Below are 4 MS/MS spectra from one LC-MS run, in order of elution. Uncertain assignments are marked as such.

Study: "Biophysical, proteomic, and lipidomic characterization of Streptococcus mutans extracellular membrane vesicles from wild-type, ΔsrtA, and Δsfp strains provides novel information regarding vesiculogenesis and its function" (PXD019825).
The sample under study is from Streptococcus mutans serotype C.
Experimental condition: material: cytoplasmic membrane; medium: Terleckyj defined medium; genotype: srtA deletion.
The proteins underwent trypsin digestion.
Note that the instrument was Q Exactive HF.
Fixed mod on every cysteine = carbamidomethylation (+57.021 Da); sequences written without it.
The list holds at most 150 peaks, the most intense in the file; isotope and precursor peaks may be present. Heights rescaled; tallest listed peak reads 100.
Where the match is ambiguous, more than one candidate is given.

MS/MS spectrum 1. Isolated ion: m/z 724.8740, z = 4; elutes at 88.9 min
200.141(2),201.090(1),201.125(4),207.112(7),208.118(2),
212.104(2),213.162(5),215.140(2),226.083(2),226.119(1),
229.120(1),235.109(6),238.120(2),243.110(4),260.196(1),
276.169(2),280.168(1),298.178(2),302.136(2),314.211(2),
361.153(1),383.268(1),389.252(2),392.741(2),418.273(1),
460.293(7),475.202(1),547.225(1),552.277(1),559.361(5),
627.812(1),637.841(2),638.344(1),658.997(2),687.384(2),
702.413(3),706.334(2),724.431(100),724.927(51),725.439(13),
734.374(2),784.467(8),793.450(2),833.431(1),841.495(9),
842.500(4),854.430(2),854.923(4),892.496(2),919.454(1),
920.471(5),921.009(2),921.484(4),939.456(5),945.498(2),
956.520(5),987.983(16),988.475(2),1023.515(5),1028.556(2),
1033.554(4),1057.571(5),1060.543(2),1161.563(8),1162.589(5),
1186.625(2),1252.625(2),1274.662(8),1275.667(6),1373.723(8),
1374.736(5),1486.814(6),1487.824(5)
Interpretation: NGAYASYLSGAGPTVIVLTDQDKADQIK selected as M+1, almost certain
Fragment annotation:
ion	m/z
y2	260.20
y6	702.41
y8	945.50
y9	1060.54
y10	1161.56
y11	1274.66
y11(2+)	637.84
y12	1373.72
y13	1486.81
y14(2+)	793.45
y16(2+)	892.50
y17(2+)	921.01
y18(2+)	956.52
y20(2+)	1028.56
b3	243.11
b3-NH3	226.08
b6-NH3	547.23
int AGP	226.12
int PTV-H2O	280.17
int PTV	298.18
int TVI	314.21
y11(2+) isotope	638.34
y11 isotope	1275.67
y12 isotope	1374.74
y13 isotope	1487.82

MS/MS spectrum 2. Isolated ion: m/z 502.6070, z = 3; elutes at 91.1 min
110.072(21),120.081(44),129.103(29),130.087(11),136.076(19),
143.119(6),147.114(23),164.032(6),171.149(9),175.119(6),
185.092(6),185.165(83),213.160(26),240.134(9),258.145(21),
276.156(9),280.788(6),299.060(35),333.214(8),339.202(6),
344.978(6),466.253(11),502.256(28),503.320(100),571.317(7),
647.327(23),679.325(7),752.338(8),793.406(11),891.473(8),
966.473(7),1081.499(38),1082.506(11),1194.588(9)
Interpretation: LVVLDTIDLPEEK and a sodium ion in place of a proton (+21.982 Da), position not fixed by the fragments, highly likely
Fragment annotation:
ion	m/z
y1	147.11
y2	276.16
y6	752.34
y8	966.47
y9	1081.50
y10	1194.59
y11(2+)	647.33
b2	213.16
b8	891.47
y1-H2O	129.10
y1-NH3	130.09
y2-H2O	258.15
a2	185.17
y9 isotope	1082.51

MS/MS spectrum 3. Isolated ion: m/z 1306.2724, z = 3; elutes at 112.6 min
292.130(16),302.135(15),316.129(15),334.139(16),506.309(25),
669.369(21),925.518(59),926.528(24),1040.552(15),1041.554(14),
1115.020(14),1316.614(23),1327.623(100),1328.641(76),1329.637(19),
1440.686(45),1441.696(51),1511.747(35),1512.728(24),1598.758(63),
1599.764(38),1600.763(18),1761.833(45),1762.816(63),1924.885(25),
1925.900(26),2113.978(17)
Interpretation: YSTAEYNNLDIYQIN(+0.98)STYYSALGDDDQKYFLAR selected as M+1, about even; YSTAEYNNLDIYQINSTYYSALGDDDQKYFLAR selected as M+2, less likely; YSTAEYNNLDIYQ(+0.98)INSTYYSALGDDDQKYFLAR selected as M+1, less likely
Fragment annotation under the best match:
ion	m/z
y4	506.31
y5	669.37
y7	925.52
y8	1040.55
y11	1327.62
y12	1440.69
y13	1511.75
y14	1598.76
y15	1761.83
y16	1924.89
y22(2+)	1316.61
b3-H2O	334.14
int YQ	292.13
int TAE	302.14
y7 isotope	926.53
y8 isotope	1041.55
y12 isotope	1441.70
y14 isotope	1599.76
y14 2nd isotope	1600.76
y16 isotope	1925.90

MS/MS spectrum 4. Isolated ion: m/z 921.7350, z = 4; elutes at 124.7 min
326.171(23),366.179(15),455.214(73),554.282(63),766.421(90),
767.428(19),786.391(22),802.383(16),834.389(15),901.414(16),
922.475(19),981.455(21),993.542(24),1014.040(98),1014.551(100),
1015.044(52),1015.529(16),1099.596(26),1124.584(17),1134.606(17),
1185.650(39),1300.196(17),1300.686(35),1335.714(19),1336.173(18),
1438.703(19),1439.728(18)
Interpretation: unknown